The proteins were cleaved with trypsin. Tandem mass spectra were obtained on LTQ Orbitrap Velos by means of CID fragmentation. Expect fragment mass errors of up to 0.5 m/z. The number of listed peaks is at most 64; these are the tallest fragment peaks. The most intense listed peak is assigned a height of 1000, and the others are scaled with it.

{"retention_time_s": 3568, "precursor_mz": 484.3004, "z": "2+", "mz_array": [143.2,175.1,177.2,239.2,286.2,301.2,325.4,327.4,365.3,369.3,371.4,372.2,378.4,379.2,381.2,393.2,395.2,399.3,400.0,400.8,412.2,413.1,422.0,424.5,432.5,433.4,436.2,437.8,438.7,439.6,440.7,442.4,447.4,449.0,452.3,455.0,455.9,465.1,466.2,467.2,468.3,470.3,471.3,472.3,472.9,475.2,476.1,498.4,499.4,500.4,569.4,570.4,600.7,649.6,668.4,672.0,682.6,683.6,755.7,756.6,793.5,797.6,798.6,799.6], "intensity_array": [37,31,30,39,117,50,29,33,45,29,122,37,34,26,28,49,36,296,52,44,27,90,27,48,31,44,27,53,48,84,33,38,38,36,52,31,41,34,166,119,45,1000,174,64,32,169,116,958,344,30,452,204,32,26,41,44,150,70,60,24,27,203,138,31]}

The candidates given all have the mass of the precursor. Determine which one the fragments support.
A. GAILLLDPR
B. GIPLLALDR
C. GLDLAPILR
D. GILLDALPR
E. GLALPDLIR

C, peptide GLDLAPILR.

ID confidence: very high, 99%
Identified fragments:
175.1 → y_1
498.4 → y_4
569.4 → y_5
682.6 → y_6
797.6 → y_7
286.2 → b_3
399.3 → b_4
470.3 → b_5
793.5 → b_8
381.2 → b_4-H2O
452.3 → b_5-H2O
143.2 → a_2
475.2 → prec-H2O^2
471.3 → b_5 iso1
499.4 → y_4 iso1
570.4 → y_5 iso1
683.6 → y_6 iso1